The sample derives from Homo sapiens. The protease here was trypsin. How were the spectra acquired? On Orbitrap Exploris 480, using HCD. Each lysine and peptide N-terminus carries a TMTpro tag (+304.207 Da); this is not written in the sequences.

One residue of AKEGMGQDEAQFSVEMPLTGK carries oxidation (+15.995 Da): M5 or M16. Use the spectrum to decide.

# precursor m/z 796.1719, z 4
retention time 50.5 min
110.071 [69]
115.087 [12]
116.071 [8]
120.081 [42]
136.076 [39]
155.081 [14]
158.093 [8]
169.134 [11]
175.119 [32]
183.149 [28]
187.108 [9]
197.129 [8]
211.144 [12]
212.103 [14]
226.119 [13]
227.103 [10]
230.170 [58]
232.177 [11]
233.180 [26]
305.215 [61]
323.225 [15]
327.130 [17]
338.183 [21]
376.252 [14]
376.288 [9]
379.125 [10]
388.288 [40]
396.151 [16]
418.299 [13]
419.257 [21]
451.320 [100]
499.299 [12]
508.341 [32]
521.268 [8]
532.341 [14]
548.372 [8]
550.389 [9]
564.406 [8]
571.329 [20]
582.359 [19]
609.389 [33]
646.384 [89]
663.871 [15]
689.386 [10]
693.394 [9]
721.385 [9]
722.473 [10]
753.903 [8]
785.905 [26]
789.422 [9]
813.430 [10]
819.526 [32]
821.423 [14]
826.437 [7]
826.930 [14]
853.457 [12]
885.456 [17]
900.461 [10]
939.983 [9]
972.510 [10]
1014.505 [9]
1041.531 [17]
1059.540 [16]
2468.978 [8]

M5 accounts for b5++ at 571.329, b9++ at 785.905 and b11++ at 885.456, which M16 cannot do. Localized to M5: AKEGM[Oxidation]GQDEAQFSVEMPLTGK.

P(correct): 0.99
Fragment ions:
451.32: y1
508.34: y2
609.39: y3
722.47: y4
819.53: y5
376.25: b1
571.33: b5++
663.87: b7++
721.39: b8++
785.91: b9++
821.42: b10++
885.46: b11++
120.08: imm(F)
305.22: cleaved tag